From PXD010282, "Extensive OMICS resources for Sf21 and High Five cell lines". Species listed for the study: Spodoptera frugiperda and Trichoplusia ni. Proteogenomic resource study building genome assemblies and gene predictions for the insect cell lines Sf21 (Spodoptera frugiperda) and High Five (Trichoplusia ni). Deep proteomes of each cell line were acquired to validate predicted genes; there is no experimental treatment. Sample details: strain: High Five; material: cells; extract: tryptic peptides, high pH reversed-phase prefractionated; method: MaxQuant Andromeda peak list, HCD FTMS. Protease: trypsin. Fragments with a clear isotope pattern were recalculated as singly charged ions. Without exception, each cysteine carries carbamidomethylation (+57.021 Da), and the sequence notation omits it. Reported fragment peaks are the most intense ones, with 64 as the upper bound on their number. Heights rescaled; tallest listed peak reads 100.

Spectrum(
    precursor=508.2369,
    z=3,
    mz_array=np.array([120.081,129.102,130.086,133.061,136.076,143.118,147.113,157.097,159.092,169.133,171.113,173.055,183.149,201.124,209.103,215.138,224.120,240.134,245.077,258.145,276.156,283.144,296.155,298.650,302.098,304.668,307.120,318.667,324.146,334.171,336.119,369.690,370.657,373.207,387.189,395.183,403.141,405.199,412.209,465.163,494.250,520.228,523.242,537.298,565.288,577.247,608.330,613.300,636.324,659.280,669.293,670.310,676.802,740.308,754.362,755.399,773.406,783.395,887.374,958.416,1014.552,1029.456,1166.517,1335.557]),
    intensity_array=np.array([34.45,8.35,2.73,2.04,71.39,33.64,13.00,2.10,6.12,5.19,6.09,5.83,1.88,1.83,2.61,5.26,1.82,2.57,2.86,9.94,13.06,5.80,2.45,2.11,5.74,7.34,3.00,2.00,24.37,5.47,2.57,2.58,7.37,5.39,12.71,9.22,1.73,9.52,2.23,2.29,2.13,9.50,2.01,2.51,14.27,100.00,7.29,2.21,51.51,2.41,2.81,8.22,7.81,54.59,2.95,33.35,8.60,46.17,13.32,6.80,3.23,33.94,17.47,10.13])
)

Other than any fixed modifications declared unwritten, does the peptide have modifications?
Negative.

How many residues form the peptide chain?
Its length is 13 residues.

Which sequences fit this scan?
GLWHAAFYGDEEK
Estimated confidence: 99%

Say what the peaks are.
120.081 = imm F, 129.102 = y1-H2O, 130.086 = y1-NH3, 136.076 = imm Y, 143.118 = a2, 147.113 = y1, 159.092 = imm W, 171.113 = b2, 173.055 = GD internal, 209.103 = HA internal, 245.077 = DE internal, 258.145 = y2-H2O, 276.156 = y2, 283.144 = b5++, 302.098 = GDE internal, 318.667 = b6++, 324.146 = WH internal, 336.119 = YGD internal, 370.657 = y6++, 387.189 = y3-H2O, 395.183 = WHA internal, 405.199 = y3, 465.163 = YGDE internal, 494.250 = b4, 520.228 = y4, 537.298 = a5, 565.288 = b5, 577.247 = y5, 608.330 = a6, 636.324 = b6, 676.802 = y11++, 740.308 = y6, 755.399 = a7, 783.395 = b7, 887.374 = y7, 958.416 = y8, 1029.456 = y9, 1166.517 = y10, 1335.557 = y11-NH3

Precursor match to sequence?
Calculated m/z 508.2369 implies an error of 0.0 ppm.